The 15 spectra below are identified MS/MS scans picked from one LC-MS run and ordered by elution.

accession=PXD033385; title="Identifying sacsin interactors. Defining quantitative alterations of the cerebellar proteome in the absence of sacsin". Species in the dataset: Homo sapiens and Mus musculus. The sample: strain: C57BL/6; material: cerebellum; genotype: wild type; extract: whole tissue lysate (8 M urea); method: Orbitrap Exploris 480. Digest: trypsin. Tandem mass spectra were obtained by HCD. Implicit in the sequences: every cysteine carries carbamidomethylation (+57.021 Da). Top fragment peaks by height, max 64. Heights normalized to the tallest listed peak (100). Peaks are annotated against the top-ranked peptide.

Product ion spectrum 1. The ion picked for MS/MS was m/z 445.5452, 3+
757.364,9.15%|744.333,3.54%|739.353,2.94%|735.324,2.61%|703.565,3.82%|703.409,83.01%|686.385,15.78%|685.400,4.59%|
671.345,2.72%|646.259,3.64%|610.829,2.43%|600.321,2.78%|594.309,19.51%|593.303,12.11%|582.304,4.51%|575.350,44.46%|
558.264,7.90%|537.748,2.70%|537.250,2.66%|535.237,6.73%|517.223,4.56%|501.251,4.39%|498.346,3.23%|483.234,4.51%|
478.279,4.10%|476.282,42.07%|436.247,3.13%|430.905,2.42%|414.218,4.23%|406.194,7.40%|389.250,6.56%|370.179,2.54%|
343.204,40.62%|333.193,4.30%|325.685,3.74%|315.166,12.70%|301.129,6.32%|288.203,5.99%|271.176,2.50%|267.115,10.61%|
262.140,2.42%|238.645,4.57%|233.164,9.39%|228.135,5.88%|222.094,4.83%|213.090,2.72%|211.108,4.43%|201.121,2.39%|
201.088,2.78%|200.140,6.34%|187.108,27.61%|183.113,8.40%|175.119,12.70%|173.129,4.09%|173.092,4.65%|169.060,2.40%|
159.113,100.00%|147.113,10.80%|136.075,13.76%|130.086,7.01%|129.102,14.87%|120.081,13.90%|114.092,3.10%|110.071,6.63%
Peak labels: 147.113 y1, 262.140 y2, 406.194 y4, 535.237 y5, 735.324 y7, 301.129 b2, 414.218 b3, 501.251 b4, 600.321 b5, 671.345 b6, 537.250 b10²⁺, 129.102 y1-H2O, 130.086 y1-NH3, 517.223 y5-H2O, 646.259 y6-H2O, 483.234 b4-H2O, 582.304 b5-H2O, 110.071 Imm-H, 136.075 Imm-Y, 537.748 b10²⁺ M+1
Peptide candidates:
#1 YHISVAEEGSDK (90%)

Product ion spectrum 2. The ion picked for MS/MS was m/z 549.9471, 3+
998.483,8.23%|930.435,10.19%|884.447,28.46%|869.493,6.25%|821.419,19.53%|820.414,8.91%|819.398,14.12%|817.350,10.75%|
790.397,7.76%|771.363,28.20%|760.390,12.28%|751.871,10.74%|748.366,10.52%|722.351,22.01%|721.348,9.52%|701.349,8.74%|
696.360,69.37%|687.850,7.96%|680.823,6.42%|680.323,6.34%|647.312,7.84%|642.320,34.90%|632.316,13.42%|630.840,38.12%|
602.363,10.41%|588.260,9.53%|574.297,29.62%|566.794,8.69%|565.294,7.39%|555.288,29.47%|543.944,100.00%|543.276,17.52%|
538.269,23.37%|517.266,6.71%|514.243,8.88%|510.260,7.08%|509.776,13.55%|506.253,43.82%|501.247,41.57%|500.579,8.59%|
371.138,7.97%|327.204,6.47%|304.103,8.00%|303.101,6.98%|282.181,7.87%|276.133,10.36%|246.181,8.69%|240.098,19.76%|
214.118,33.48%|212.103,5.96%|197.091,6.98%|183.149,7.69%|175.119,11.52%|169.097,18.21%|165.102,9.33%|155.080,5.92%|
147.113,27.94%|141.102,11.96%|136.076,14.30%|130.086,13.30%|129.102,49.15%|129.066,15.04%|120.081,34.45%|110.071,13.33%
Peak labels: 147.113 y1, 602.363 y5, 509.776 y8²⁺, 574.297 y9²⁺, 630.840 y10²⁺, 696.360 y11²⁺, 760.390 y12²⁺, 501.247 b4, 129.102 y1-H2O, 130.086 y1-NH3, 565.294 y9-H2O²⁺, 687.850 y11-NH3²⁺, 751.871 y12-NH3²⁺, 240.098 b2-NH3, 371.138 b3-NH3, 543.944 prec-H2O³⁺
Peptide candidates:
#1 QQMLEREMAVREK (99%)

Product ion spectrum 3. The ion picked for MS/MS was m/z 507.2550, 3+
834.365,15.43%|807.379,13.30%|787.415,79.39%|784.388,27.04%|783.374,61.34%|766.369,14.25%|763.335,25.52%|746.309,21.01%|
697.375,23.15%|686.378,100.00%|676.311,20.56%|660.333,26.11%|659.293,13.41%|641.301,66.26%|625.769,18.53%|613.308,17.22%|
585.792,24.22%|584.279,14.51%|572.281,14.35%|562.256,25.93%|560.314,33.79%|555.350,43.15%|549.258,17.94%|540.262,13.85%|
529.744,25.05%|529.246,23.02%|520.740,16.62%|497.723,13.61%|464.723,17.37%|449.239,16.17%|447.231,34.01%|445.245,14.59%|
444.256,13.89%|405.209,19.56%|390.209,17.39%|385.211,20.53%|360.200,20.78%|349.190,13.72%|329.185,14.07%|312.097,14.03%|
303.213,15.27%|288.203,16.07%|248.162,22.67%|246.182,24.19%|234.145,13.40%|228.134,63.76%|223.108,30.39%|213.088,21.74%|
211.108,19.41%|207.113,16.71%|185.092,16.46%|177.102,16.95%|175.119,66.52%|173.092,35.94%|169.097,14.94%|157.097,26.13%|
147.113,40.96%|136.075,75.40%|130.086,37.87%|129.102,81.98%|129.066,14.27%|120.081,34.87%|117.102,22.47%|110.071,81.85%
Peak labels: 175.119 y1, 360.200 y3, 447.231 y4, 562.256 y5, 676.311 y6, 763.335 y7, 834.365 y8, 555.350 b5, 746.309 y7-NH3
Peptide candidates:
#1 KLEALMASNDSANR (99%)

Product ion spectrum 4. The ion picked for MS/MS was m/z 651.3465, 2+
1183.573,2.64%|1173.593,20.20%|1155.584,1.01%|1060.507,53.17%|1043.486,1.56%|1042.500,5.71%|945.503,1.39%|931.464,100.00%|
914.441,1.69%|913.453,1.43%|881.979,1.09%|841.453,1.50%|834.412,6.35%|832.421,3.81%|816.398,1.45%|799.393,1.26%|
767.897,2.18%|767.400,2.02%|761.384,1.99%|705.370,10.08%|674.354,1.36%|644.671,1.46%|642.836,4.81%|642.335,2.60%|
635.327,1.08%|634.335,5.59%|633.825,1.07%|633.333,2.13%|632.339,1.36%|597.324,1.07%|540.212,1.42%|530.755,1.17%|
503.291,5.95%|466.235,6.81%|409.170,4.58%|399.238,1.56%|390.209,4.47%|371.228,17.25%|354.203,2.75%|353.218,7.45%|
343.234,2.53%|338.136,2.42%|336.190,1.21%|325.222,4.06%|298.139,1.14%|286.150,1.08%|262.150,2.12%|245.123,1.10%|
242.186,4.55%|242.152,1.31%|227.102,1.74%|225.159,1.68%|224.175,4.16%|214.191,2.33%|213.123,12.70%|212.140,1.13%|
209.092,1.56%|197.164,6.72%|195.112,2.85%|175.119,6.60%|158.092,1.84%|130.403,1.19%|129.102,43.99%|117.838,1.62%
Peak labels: 175.119 y1, 262.150 y2, 390.209 y3, 503.291 y4, 634.335 y5, 705.370 y6, 834.412 y7, 931.464 y8, 466.235 y8²⁺, 1060.507 y9, 530.755 y9²⁺, 1173.593 y10, 242.186 b2, 371.228 b3, 597.324 b5, 799.393 b7, 158.092 y1-NH3, 245.123 y2-NH3, 816.398 y7-H2O, 913.453 y8-H2O, 914.441 y8-NH3, 1042.500 y9-H2O, 1043.486 y9-NH3, 1155.584 y10-H2O, 224.175 b2-H2O, 225.159 b2-NH3, 353.218 b3-H2O, 354.203 b3-NH3, 214.191 a2, 343.234 a3, 642.335 prec-H2O²⁺, 642.836 prec-NH3²⁺, 209.092 internal EP-H2O, 227.102 internal EP, 298.139 internal PEA
Peptide candidates:
#1 KIEPEAMLQSR (99%)

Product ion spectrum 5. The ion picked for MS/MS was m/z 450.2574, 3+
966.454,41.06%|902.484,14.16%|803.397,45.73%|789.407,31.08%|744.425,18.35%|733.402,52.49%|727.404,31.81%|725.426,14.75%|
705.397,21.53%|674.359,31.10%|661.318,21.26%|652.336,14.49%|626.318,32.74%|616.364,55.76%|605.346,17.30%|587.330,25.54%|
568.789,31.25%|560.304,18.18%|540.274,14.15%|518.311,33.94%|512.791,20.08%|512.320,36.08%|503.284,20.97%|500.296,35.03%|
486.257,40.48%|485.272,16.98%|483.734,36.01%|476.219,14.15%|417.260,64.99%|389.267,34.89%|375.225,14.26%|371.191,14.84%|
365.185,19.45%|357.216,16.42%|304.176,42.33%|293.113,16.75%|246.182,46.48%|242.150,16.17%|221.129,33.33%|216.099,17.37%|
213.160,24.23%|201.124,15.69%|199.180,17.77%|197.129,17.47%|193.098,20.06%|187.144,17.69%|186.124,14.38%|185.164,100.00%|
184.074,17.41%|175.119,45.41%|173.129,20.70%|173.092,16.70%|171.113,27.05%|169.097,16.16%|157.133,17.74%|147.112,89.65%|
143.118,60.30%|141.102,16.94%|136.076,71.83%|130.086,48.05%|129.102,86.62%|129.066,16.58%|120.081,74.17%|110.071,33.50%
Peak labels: 147.112 y1, 246.182 y2, 375.225 y3, 503.284 y4, 616.364 y5, 744.425 y6, 304.176 b2, 417.260 b3, 518.311 b4, 605.346 b5, 733.402 b6, 129.102 y1-H2O, 130.086 y1-NH3, 357.216 y3-H2O, 485.272 y4-H2O, 486.257 y4-NH3, 727.404 y6-NH3, 500.296 b4-H2O, 587.330 b5-H2O, 389.267 a3, 371.191 internal LQE, 120.081 Imm-F
Peptide candidates:
#1 RFLTSQLQEVK (99%)

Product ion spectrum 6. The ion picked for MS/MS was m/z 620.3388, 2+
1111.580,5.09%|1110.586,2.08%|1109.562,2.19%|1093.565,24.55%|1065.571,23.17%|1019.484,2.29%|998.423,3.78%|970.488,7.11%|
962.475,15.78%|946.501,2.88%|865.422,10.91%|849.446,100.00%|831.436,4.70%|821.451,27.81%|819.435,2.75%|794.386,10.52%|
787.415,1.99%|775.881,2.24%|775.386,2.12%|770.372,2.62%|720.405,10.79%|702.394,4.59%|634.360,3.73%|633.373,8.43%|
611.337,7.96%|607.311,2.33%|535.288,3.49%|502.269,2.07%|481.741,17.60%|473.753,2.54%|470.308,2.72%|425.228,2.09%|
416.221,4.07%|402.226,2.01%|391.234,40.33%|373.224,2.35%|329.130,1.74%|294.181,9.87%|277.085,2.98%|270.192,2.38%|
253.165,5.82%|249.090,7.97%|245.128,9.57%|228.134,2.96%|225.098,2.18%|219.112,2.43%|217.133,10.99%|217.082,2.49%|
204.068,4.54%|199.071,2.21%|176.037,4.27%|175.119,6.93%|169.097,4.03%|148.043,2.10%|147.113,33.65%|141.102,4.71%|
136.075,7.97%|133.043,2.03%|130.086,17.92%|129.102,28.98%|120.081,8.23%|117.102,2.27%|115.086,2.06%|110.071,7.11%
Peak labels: 147.113 y1, 294.181 y2, 391.234 y3, 607.311 y5, 770.372 y6, 970.488 y8, 270.192 b2, 470.308 b4, 633.373 b5, 720.405 b6, 849.446 b7, 425.228 b7²⁺, 946.501 b8, 473.753 b8²⁺, 1093.565 b9, 129.102 y1-H2O, 130.086 y1-NH3, 373.224 y3-H2O, 502.269 y4-H2O, 1109.562 y9-NH3, 253.165 b2-NH3, 702.394 b6-H2O, 831.436 b7-H2O, 416.221 b7-H2O²⁺, 821.451 a7, 1065.571 a9, 611.337 prec-H2O²⁺, 199.071 internal SE-H2O, 217.082 internal SE, 217.133 internal PF-CO, 245.128 internal PF, 120.081 Imm-F, 136.075 Imm-Y
Peptide candidates:
#1 IRSLYSEPFK (99%)

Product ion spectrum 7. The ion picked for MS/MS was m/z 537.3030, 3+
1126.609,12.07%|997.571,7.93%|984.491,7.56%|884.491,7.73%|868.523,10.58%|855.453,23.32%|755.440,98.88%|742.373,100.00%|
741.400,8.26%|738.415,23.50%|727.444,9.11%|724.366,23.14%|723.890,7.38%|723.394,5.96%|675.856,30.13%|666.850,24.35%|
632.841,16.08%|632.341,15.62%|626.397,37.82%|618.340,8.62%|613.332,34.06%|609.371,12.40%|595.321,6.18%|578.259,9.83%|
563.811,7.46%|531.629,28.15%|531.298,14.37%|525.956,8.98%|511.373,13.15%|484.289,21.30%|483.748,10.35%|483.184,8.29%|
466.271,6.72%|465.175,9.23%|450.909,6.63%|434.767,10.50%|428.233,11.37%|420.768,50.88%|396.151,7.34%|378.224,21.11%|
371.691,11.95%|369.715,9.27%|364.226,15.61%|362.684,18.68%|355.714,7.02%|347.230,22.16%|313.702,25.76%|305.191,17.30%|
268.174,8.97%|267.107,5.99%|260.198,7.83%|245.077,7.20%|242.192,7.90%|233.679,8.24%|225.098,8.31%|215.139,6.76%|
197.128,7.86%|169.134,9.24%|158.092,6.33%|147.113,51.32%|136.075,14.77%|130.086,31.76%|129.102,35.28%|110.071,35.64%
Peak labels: 147.113 y1, 260.198 y2, 347.230 y3, 484.289 y4, 613.332 y5, 742.373 y6, 371.691 y6²⁺, 855.453 y7, 428.233 y7²⁺, 984.491 y8, 741.400 y12²⁺, 511.373 b4, 626.397 b5, 313.702 b5²⁺, 755.440 b6, 378.224 b6²⁺, 868.523 b7, 434.767 b7²⁺, 997.571 b8, 1126.609 b9, 563.811 b9²⁺, 632.341 b10²⁺, 675.856 b11²⁺, 129.102 y1-H2O, 130.086 y1-NH3, 466.271 y4-H2O, 595.321 y5-H2O, 724.366 y6-H2O, 362.684 y6-H2O²⁺, 483.748 y8-H2O²⁺, 268.174 b2-NH3, 609.371 b5-NH3, 305.191 b5-NH3²⁺, 738.415 b6-NH3, 369.715 b6-NH3²⁺, 666.850 b11-H2O²⁺, 723.394 b12-H2O²⁺, 723.890 b12-NH3²⁺, 727.444 a6, 531.298 prec-H2O³⁺, 531.629 prec-NH3³⁺, 225.098 internal HS, 245.077 internal DE, 267.107 internal EH, 396.151 internal EEH, 483.184 internal EEHS, 110.071 Imm-H, 632.841 b10²⁺ M+1
Peptide candidates:
#1 KRILDEIEEHSIK (99%)

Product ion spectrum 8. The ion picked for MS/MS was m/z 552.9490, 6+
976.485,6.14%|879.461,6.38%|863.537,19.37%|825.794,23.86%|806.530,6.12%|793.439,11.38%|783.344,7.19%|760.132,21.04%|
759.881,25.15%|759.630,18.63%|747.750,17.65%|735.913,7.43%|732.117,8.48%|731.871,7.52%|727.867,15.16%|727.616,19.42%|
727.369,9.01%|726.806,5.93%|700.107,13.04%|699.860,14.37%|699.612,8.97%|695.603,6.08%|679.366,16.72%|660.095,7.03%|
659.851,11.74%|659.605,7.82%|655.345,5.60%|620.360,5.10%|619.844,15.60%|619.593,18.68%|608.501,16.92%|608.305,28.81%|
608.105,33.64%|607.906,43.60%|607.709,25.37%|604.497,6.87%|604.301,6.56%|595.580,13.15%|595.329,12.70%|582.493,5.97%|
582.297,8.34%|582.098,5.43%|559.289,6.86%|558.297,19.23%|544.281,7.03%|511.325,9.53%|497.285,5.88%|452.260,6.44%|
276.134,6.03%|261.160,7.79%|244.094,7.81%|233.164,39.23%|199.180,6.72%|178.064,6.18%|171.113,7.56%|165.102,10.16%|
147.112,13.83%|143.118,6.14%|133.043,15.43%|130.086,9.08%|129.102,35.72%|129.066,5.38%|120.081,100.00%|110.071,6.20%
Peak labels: 147.112 y1, 452.260 y7²⁺, 558.297 y9²⁺, 679.366 y12²⁺, 735.913 y13²⁺, 747.750 y20³⁺, 793.439 y21³⁺, 825.794 y22³⁺, 261.160 b2, 129.102 y1-H2O, 130.086 y1-NH3, 233.164 a2, 497.285 internal KPDR, 110.071 Imm-H, 120.081 Imm-F, 133.043 Imm-C(cam)
Peptide candidates:
#1 LFQECCPHSTDRVVLIGGKPDRVVECIK (90%)

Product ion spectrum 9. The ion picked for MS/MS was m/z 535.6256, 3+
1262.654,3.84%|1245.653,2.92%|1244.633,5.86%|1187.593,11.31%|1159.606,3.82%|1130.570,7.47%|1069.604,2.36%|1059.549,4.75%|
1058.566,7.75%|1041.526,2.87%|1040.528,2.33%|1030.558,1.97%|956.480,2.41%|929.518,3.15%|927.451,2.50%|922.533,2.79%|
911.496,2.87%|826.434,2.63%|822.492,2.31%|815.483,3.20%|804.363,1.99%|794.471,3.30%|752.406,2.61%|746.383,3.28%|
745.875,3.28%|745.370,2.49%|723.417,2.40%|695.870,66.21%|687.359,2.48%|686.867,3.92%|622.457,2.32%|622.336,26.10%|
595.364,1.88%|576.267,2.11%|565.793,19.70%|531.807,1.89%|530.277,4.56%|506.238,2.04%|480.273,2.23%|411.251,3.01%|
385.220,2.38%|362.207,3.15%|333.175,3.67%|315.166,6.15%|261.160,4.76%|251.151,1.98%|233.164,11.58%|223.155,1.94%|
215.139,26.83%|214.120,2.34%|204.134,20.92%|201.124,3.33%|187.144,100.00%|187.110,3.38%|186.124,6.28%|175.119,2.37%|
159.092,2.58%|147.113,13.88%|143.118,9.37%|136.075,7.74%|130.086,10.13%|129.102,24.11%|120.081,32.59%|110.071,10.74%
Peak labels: 147.113 y1, 204.134 y2, 333.175 y3, 576.267 y5, 804.363 y7, 1059.549 y9, 530.277 y9²⁺, 1130.570 y10, 565.793 y10²⁺, 622.336 y11²⁺, 695.870 y12²⁺, 752.406 y13²⁺, 215.139 b2, 362.207 b3, 129.102 y1-H2O, 130.086 y1-NH3, 186.124 y2-H2O, 187.110 y2-NH3, 315.166 y3-H2O, 1041.526 y9-H2O, 686.867 y12-H2O²⁺, 687.359 y12-NH3²⁺, 187.144 a2, 233.164 internal LF-CO, 261.160 internal LF, 385.220 internal RVE, 120.081 Imm-F
Peptide candidates:
#1 TLFLAVRVENEEGK (99%)

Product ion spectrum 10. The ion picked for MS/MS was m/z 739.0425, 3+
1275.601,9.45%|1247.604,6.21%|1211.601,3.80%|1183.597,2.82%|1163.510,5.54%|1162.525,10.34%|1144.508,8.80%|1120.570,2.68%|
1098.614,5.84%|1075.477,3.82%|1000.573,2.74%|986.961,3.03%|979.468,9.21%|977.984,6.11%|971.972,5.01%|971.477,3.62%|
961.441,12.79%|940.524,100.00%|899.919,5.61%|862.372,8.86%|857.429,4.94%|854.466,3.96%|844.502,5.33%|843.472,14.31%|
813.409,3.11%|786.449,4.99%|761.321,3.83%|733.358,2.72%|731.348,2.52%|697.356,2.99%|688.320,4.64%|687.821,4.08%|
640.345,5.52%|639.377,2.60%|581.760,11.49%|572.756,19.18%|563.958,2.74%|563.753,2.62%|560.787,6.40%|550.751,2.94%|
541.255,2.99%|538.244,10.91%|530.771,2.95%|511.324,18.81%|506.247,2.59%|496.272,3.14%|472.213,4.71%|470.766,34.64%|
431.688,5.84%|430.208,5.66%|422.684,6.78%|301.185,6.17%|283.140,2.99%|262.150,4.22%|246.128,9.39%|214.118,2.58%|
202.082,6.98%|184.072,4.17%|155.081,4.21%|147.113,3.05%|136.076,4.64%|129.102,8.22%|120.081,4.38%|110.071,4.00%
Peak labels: 147.113 y1, 301.185 y3, 511.324 y5, 639.377 y6, 786.449 y7, 843.472 y8, 940.524 y9, 470.766 y9²⁺, 761.321 b6, 862.372 b7, 431.688 b7²⁺, 961.441 b8, 1075.477 b9, 538.244 b9²⁺, 1162.525 b10, 581.760 b10²⁺, 1275.601 b11, 129.102 y1-H2O, 422.684 b7-H2O²⁺, 472.213 b8-H2O²⁺, 1144.508 b10-H2O, 572.756 b10-H2O²⁺, 1211.601 b11-CH4SO, 1247.604 a11, 733.358 prec-NH3³⁺, 155.081 internal PG, 184.072 internal NS-H2O, 202.082 internal NS, 214.118 internal VN, 430.208 internal PGFQ, 640.345 internal PGFQPI, 120.081 Imm-F
Peptide candidates:
#1 M(ox)DDQRVTVNSLPGFQPIGPK (99%)

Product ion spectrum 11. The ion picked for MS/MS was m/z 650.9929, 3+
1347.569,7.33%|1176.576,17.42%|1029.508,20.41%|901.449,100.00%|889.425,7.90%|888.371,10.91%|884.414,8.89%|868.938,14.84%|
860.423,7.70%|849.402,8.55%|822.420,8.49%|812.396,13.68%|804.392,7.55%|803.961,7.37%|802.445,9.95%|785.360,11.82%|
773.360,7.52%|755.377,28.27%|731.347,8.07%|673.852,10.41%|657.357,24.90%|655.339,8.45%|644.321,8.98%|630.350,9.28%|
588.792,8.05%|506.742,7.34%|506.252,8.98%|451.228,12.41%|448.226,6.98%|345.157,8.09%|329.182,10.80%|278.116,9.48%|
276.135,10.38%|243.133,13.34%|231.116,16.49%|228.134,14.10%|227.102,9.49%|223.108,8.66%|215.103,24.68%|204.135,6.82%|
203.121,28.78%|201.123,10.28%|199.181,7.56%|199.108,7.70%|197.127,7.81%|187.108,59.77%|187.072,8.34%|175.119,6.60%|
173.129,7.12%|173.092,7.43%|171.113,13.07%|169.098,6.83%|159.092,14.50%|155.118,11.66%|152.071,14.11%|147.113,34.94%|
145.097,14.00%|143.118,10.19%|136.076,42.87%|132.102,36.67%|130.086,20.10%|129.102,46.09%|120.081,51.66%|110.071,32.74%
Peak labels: 147.113 y1, 204.135 y2, 804.392 y8, 901.449 y9, 451.228 y9²⁺, 1029.508 y10, 1176.576 y11, 588.792 y11²⁺, 755.377 y14²⁺, 812.396 y15²⁺, 868.938 y16²⁺, 215.103 b2, 129.102 y1-H2O, 130.086 y1-NH3, 506.252 y10-H2O²⁺, 506.742 y10-NH3²⁺, 860.423 y16-NH3²⁺, 187.108 a2, 143.118 internal GL-CO, 169.098 internal PA, 171.113 internal GL, 228.134 internal LN, 276.135 internal FQ, 278.116 internal NY, 120.081 Imm-F, 136.076 Imm-Y
Peptide candidates:
#1 DVLNYGLFQPASNGRDGK (99%)

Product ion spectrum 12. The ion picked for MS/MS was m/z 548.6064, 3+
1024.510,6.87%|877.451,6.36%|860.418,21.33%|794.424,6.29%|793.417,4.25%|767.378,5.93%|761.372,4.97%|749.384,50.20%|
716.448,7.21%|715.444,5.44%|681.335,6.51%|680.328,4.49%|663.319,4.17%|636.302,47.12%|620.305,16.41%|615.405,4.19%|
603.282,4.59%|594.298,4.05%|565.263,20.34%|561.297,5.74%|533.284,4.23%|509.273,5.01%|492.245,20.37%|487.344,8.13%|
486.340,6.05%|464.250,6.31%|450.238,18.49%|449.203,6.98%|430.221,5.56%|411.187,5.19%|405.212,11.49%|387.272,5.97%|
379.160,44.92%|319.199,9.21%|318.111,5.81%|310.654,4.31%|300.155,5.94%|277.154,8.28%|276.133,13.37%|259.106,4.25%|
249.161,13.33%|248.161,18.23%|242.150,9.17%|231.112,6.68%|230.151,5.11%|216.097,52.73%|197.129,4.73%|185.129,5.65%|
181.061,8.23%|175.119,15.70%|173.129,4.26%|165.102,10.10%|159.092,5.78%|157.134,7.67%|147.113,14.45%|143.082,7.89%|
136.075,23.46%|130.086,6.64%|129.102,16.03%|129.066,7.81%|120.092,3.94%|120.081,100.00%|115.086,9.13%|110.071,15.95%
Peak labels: 147.113 y1, 248.161 y2, 319.199 y3, 450.238 y4, 565.263 y5, 636.302 y6, 749.384 y7, 877.451 y8, 1024.510 y9, 216.097 b2, 379.160 b3, 492.245 b4, 620.305 b5, 767.378 b6, 129.102 y1-H2O, 130.086 y1-NH3, 230.151 y2-H2O, 860.418 y8-NH3, 430.221 y8-H2O²⁺, 603.282 b5-NH3, 464.250 a4, 157.134 internal LA-CO, 185.129 internal LA, 242.150 internal LQ, 249.161 internal YL-CO, 276.133 internal QF, 277.154 internal YL, 300.155 internal LAD, 318.111 internal ADM, 405.212 internal QYL, 120.081 Imm-F, 136.075 Imm-Y
Peptide candidates:
#1 SQYLQFQLADMATK (99%)

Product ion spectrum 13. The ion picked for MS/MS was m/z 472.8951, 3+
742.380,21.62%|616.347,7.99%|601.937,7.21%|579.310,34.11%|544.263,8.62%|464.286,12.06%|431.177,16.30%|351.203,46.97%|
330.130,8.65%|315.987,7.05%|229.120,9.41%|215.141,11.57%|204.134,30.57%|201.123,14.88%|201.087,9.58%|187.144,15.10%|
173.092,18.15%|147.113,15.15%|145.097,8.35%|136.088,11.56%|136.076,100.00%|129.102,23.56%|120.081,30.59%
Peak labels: 147.113 y1, 204.134 y2, 351.203 y3, 464.286 y4, 579.310 y5, 742.380 y6, 215.141 b2, 544.263 b5, 129.102 y1-H2O, 187.144 a2, 145.097 internal TA-CO, 173.092 internal TA, 201.087 internal AE, 201.123 internal DI-CO, 229.120 internal DI, 330.130 internal AEE, 431.177 internal TAEE, 120.081 Imm-F, 136.076 Imm-Y
Peptide candidates:
#1 ITAEEMYDIFGK (99%)

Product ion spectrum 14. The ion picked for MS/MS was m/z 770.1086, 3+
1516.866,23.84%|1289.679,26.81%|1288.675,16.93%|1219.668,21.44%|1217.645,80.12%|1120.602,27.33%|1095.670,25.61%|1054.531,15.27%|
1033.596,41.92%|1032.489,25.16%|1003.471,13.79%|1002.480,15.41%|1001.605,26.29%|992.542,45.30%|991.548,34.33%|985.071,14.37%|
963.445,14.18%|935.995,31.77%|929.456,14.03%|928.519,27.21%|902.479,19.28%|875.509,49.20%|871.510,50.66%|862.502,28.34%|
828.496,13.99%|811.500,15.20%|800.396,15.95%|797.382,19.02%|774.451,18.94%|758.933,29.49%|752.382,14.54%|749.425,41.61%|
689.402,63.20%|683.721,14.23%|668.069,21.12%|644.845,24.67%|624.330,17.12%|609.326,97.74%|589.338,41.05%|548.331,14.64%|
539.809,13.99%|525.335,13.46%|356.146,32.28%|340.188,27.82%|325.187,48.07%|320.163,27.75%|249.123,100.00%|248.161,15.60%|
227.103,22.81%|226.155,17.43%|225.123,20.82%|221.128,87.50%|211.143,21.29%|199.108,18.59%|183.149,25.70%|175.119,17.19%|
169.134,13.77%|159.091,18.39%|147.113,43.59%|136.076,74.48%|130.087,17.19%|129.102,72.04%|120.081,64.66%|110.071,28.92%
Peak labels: 147.113 y1, 589.338 y5, 774.451 y7, 875.509 y8, 1516.866 y14, 758.933 y14²⁺, 871.510 y16²⁺, 928.519 y17²⁺, 985.071 y18²⁺, 1033.596 y19²⁺, 689.402 y19³⁺, 340.188 b3, 129.102 y1-H2O, 130.087 y1-NH3, 811.500 y8-CH4SO, 862.502 y16-H2O²⁺, 225.123 b2-H2O, 325.187 internal PLN, 120.081 Imm-F
Peptide candidates:
#1 (ac)-SLPLNPKPFLNGLTGKPVM(ox)VK (90%)
Another precursor seems to contribute: TFAPEEISAMVLTK/2 at m/z 768.90, with 248.161 y2, 249.123 b2, 320.163 b3, 749.425 y7, 991.548 y9, 1217.645 y11

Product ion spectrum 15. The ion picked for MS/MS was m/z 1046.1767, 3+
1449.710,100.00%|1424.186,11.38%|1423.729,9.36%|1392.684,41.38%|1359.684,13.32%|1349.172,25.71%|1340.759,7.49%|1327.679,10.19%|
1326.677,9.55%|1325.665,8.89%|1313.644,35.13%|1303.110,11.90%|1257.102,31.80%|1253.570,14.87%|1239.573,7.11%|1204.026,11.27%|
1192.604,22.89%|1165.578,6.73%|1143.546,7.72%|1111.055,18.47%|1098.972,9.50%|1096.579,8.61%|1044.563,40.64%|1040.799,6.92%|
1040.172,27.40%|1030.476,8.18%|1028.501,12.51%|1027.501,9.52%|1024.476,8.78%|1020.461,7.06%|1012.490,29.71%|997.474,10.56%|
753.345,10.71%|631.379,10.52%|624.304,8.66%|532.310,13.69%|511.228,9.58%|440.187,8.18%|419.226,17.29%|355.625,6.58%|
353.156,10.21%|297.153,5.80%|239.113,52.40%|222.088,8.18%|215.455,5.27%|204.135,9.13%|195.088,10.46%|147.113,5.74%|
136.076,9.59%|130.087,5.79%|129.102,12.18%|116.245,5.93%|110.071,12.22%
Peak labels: 147.113 y1, 204.135 y2, 419.226 y4, 532.310 y5, 631.379 y6, 1111.055 y20²⁺, 1192.604 y21²⁺, 1257.102 y22²⁺, 1313.644 y23²⁺, 1349.172 y24²⁺, 1392.684 y25²⁺, 1449.710 y26²⁺, 1012.490 y27³⁺, 239.113 b2, 353.156 b3, 440.187 b4, 511.228 b5, 624.304 b6, 753.345 b7, 1030.476 b9, 1143.546 b10, 1098.972 b19²⁺, 1204.026 b21²⁺, 1253.570 b22²⁺, 1303.110 b23²⁺, 129.102 y1-H2O, 130.087 y1-NH3, 1040.172 prec-H2O³⁺, 110.071 Imm-H, 136.076 Imm-Y
Peptide candidates:
#1 THNSALEYNIFEGMECRGSPLVVISQGK (99%)